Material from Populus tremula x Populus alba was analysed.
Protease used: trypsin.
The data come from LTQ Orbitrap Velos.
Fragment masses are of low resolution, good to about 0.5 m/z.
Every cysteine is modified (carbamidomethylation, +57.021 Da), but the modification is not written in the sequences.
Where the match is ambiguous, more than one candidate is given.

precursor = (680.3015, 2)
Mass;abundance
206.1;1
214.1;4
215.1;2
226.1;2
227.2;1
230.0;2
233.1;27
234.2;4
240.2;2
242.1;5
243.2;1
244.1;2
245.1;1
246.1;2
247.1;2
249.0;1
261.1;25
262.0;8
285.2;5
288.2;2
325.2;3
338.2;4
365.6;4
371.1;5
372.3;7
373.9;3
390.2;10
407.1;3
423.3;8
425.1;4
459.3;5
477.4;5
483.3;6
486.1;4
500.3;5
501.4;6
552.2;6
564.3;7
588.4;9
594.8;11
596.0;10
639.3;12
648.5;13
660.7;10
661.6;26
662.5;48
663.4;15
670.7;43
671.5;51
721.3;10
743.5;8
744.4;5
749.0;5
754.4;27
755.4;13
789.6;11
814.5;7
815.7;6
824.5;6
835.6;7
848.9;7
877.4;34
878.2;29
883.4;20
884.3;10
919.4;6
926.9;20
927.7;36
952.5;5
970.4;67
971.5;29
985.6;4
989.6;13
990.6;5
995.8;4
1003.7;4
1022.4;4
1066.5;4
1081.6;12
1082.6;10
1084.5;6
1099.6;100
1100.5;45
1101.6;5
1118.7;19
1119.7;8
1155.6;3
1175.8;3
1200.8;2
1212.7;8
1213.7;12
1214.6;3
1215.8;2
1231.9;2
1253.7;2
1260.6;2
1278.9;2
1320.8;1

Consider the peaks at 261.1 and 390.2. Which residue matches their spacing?
The residue mass of glutamate (E) is 129.0, which matches the gap of 129.1.

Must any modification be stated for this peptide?
None.

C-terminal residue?
K, lysine.

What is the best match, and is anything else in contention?
FLESEDSEFEK (confidence 0.99)

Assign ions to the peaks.
a(2) 233.1 | b(2) 261.1 | b(3)-H2O 372.3 | b(3) 390.2 | y(3) 423.3 | b(4)-H2O 459.3 | y(4) 552.2 | b(5)-H2O 588.4 | y(5) 639.3 | prec-H2O++ 671.5 | b(6) 721.3 | y(6) 754.4 | y(6) iso1 755.4 | y(7) 883.4 | y(7) iso1 884.3 | b(8)-H2O 919.4 | y(8)-H2O 952.5 | y(8) 970.4 | y(8) iso1 971.5 | b(9)-H2O 1066.5 | b(9) 1084.5 | y(9) 1099.6 | y(9) iso1 1100.5 | y(10) 1212.7

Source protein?
O-fucosyltransferase family protein (POPTR_008G008300, A9P9S5, Populus trichocarpa), residues 340 to 350 (not unique: other genes encoding it, 3).

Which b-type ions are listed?
b2, b3, b6 and b9.